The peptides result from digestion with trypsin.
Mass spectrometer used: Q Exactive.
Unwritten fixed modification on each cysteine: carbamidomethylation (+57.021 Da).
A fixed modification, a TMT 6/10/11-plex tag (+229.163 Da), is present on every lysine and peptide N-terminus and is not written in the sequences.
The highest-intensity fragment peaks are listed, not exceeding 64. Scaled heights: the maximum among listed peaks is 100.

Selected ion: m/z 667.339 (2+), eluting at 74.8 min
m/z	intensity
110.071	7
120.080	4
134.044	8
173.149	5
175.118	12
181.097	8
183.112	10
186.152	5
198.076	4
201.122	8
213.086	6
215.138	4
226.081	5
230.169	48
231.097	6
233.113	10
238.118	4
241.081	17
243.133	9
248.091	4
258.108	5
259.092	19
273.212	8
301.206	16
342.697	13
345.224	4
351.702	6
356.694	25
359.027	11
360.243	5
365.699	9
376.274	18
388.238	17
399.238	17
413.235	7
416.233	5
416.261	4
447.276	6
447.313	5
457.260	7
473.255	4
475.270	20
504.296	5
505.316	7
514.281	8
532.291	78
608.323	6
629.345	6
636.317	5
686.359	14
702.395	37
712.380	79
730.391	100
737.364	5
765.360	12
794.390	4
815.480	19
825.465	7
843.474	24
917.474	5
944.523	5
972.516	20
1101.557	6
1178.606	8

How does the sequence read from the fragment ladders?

Precursor m/z = 667.339, charge = 2+, neutral mass = 1332.663 Da.

b series, read from the N-terminus, beginning at a proton (1.007):
b1 301.206: +300.199 = A with the terminal +229.16
b2 388.238: +87.032 = S
b3 475.270: +87.032 = S
b4 532.291: +57.021 = G
b5 629.345: +97.054 = P
b6 730.391: +101.046 = T
b7 843.474: +113.083 = L/I
b8 972.516: +129.042 = E
b9 1101.557: +129.041 = E
Last b ion to MH+ minus water: 214.10 = a mass that would fit D + V

These steps get as far as ASSGPTLEE<214.10>, leaving the gaps open. Any L could be I.

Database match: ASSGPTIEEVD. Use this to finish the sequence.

The gap of 214.10 is VD, calculated 214.095.
Peptide mass: 1332.661 Da (calculated).

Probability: 99%
Peak annotations: 134.044 (y1) | 233.113 (y2) | 301.206 (b1) | 388.238 (b2) | 475.270 (b3) | 532.291 (b4) | 629.345 (b5) | 730.391 (b6) | 843.474 (b7) | 972.516 (b8) | 1101.557 (b9) | 457.260 (b3-H2O) | 514.281 (b4-H2O) | 712.380 (b6-H2O) | 825.465 (b7-H2O) | 273.212 (a1) | 360.243 (a2) | 447.276 (a3) | 504.296 (a4) | 702.395 (a6) | 815.480 (a7) | 944.523 (a8) | 215.138 (int. TI) | 231.097 (int. EE-CO) | 241.081 (int. EE-H2O) | 243.133 (int. IE) | 259.092 (int. EE) | 230.169 (intact tag)